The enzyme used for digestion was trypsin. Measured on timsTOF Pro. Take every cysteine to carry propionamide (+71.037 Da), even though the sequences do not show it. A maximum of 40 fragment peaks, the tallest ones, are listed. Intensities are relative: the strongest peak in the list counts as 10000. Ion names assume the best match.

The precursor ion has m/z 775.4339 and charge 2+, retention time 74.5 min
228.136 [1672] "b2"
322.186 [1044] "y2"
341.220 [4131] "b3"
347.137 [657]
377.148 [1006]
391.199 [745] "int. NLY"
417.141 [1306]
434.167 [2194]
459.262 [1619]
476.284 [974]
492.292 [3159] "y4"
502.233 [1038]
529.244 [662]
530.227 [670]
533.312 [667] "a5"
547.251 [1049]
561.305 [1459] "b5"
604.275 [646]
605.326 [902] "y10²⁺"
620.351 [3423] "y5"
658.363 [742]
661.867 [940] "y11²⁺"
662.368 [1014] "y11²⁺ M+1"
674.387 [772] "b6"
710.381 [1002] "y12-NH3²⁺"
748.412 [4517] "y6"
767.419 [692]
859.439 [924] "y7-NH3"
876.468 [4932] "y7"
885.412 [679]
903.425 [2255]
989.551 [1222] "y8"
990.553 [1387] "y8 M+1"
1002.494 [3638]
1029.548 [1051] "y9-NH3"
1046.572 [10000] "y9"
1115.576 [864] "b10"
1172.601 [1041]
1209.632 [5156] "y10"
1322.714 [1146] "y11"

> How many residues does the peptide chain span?
13 residues long.

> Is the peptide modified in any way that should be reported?
No, none to report.

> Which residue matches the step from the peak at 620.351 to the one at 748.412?
A difference of 128.061 is observed; it matches glutamine (Q), residue mass 128.059.

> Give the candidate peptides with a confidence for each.
INLYGLQQQGIFR (99%)

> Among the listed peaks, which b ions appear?
b2, b3, b5, b6 and b10.

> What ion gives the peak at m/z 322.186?
The signal at m/z 322.186 is annotated y2: the last 2 residues (FR), charge 1+.

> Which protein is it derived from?
SLIT-ROBO Rho GTPase-activating protein 3 (SRGAP3, O43295), residues 530 to 542.